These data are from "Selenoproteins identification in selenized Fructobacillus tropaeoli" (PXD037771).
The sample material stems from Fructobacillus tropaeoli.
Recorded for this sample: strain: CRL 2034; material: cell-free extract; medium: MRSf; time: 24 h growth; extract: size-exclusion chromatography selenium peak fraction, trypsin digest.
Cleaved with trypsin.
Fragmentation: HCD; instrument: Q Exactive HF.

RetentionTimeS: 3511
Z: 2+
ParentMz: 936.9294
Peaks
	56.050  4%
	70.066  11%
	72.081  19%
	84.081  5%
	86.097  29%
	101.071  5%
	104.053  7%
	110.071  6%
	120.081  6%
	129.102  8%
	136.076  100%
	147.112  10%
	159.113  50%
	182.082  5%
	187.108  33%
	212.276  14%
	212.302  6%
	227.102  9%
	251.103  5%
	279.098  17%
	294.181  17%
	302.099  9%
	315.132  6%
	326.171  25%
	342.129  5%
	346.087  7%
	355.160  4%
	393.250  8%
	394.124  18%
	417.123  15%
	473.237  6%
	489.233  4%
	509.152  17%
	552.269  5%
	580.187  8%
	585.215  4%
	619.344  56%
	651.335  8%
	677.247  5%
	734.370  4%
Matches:
- SVYDDDAYPIDPEVFK, probable, 90%
Mods: none | Explained intensity: 88% | Bonds covered: 6 of 15 | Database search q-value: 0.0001 | Protein match: GMP synthase [glutamine-hydrolyzing] (guaA, A0ABN9YSB5) | Taxon: Fructobacillus tropaeoli | Precursor neutral mass: 1871.844 Da | Order not shown by the fragments: S1-V2, Y3-I10, P12-E13
Ion assignments:
- 70.066: immonium P
- 72.081: immonium V
- 84.081: immonium K-NH3
- 86.097: immonium L/I
- 120.081: immonium F
- 129.102: y1-H2O
- 136.076: immonium Y
- 147.112: y1
- 159.113: a2
- 187.108: b2
- 227.102: internal-PE
- 251.103: internal-YD-CO
- 279.098: internal-YD
- 294.181: y2
- 302.099: internal-DDA
- 326.171: internal-PID
- 342.129: internal-DPE
- 346.087: internal-DDD
- 393.250: y3
- 394.124: internal-YDD
- 417.123: internal-DDDA
- 473.237: internal-PEVF
- 489.233: internal-YPID
- 509.152: internal-YDDD
- 552.269: internal-PIDPE
- 619.344: y5
- 651.335: internal-PIDPEV
- 677.247: b6-H2O
- 734.370: y6